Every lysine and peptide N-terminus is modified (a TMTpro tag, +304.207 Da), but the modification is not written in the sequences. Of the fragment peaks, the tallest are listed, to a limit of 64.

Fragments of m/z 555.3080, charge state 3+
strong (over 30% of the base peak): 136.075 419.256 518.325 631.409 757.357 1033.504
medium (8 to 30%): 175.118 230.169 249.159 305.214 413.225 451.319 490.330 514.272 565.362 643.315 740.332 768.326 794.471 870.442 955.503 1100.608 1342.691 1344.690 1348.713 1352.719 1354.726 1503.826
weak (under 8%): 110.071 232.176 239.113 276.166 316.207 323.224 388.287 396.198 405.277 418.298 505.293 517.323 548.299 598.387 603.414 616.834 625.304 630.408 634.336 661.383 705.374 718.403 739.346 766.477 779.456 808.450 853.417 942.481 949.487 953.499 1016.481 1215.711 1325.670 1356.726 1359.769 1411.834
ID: NVIYINETHTR (confidence 0.99)
PTMs: only the fixed ones; Residues the ladder does not order: none
Peak assignments: 110.071 [imm. H]; 136.075 [imm. Y]; 175.118 [y1]; 239.113 [TH internal]; 276.166 [y2]; 305.214 [tag ion]; 396.198 [y3-NH3]; 413.225 [y3]; 419.256 [b1]; 490.330 [a2]; 514.272 [y4]; 518.325 [b2]; 603.414 [a3]; 625.304 [y5-H2O]; 631.409 [b3]; 643.315 [y5]; 739.346 [y6-H2O]; 740.332 [y6-NH3]; 757.357 [y6]; 766.477 [a4]; 794.471 [b4]; 853.417 [y7-NH3]; 870.442 [y7]; 1016.481 [y8-NH3]; 1033.504 [y8]

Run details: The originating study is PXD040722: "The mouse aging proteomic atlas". Taxon: Mus musculus. Sample conditions: strain: C57BL/6J; genotype: wild type; mixed in run: ages 6, 15, 24 and 30 months. The proteins underwent trypsin digestion. The spectra were recorded on Orbitrap Fusion Lumos.